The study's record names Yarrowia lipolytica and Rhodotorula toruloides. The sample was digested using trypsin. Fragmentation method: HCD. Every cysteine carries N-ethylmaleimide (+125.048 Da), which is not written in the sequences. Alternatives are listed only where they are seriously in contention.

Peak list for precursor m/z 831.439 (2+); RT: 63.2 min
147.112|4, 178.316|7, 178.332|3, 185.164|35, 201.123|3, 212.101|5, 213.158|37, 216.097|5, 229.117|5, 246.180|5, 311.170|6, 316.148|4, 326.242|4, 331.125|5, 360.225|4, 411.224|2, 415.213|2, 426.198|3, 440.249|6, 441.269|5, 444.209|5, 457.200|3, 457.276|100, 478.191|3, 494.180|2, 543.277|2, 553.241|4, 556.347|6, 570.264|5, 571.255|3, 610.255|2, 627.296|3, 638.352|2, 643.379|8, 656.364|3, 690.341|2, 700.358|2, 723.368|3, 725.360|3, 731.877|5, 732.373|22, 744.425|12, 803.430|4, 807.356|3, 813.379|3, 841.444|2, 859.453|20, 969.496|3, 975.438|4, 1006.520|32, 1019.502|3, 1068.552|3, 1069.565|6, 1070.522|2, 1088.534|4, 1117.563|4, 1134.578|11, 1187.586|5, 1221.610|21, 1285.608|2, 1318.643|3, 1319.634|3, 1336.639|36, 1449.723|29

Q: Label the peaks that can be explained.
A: y1 147.11 | a2 185.16 | int ID-CO 201.12 | int PN 212.10 | b2 213.16 | int SQ 216.10 | int ID 229.12 | y2 246.18 | int VPN 311.17 | int IDS 316.15 | b3 326.24 | int DSQ 331.13 | y3 360.23 | y4-NH3 440.25 | b4 441.27 | int IDSQ 444.21 | y4 457.28 | int DSQF 478.19 | y5 556.35 | b6-H2O 638.35 | y6 643.38 | b6 656.36 | y13²⁺ 725.36 | y7 744.43 | b7 803.43 | y8-H2O 841.44 | y8 859.45 | y9 1006.52 | b9 1019.50 | b10-H2O 1088.53 | y10-NH3 1117.56 | y10 1134.58 | b11-H2O 1187.59 | y11 1221.61 | y12 1336.64 | y13 1449.72

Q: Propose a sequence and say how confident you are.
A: IVIDSQFN[Deamidated]TSVPNVK - confident

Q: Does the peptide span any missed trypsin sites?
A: Zero.

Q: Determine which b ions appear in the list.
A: b2, b3, b4, b6, b7 and b9.

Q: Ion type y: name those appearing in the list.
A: y1, y2, y3, y4, y5, y6, y7, y8, y9, y10, y11, y12 and y13.